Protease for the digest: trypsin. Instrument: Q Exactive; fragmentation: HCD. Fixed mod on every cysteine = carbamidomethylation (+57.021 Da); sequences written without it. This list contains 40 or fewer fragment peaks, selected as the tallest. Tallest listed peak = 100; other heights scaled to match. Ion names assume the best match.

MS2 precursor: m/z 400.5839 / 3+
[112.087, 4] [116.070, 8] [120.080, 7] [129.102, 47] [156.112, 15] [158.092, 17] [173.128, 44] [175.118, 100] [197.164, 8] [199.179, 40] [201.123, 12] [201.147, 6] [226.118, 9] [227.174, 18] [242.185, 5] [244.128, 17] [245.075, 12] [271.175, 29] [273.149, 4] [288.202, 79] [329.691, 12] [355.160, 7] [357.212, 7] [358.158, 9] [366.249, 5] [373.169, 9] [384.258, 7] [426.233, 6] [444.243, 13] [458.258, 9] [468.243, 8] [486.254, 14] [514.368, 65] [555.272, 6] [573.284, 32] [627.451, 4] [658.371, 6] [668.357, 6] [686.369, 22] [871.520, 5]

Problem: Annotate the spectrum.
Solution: Imm-R-17 112.087; y1-17 158.092; a2 173.128; y1 175.118; int. LL-28 199.179; b2 201.123; y3^2 201.147; int. LL 227.174; int. LK 242.185; int. KD 244.128; int. DE 245.075; y2-17 271.175; y2 288.202; int. KDE-18 355.160; int. LKD 357.212; int. DEL 358.158; int. KDE 373.169; y3-17 384.258; b4-18 426.233; b4 444.243; int. LKDE 486.254; y4 514.368; b5-18 555.272; b5 573.284; y5 627.451; a6 658.371; b6-18 668.357; b6 686.369; y7 871.520

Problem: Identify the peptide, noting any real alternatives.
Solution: SLKDELLIIR
Estimated probability: 99%
Could also be: none

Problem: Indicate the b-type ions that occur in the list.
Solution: b2, b4, b5 and b6.

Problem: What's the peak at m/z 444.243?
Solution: The peak at m/z 444.243 comes from b4, that is, the first 4 residues (SLKD), charge 1+.